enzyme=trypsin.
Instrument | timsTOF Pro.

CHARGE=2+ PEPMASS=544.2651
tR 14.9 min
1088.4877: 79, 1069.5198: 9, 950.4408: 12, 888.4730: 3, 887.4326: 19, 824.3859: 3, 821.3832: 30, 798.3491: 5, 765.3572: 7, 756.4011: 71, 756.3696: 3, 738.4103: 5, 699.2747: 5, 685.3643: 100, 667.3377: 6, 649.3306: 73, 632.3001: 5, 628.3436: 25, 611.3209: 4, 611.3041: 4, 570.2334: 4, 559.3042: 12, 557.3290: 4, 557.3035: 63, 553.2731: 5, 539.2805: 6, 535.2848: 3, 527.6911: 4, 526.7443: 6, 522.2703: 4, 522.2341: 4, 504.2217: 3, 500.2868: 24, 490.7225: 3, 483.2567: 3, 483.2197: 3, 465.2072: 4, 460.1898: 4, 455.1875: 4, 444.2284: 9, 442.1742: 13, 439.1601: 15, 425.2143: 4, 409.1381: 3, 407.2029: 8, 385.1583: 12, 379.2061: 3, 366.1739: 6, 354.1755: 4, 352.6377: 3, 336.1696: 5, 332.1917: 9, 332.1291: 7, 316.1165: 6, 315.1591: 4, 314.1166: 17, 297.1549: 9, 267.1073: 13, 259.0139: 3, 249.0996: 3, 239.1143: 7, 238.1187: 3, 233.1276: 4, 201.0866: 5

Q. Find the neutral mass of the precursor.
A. A neutral mass of 1086.516 Da follows from (m/z − 1.00728) × 2.

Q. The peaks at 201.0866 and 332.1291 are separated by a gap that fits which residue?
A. The difference is 131.0425, which corresponds to methionine (M), residue mass 131.0405.

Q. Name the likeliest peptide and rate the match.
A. EAMAGAGPAQGK, very high

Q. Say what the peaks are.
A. 685.3643 y8; 756.4011 y9; 557.3035 y6; 628.3436 y7; 500.2868 y5; 887.4326 y10; 314.1166 b3-18; 442.1742 b5-18; 385.1583 b4-18; 332.1917 y3; 297.1549 int. PAQ; 444.2284 y10^2+; 332.1291 b3; 201.0866 b2; 570.2334 b7-18; 460.1898 b5; 354.1755 int. GPAQ; 611.3209 y7-17; 483.2567 y5-17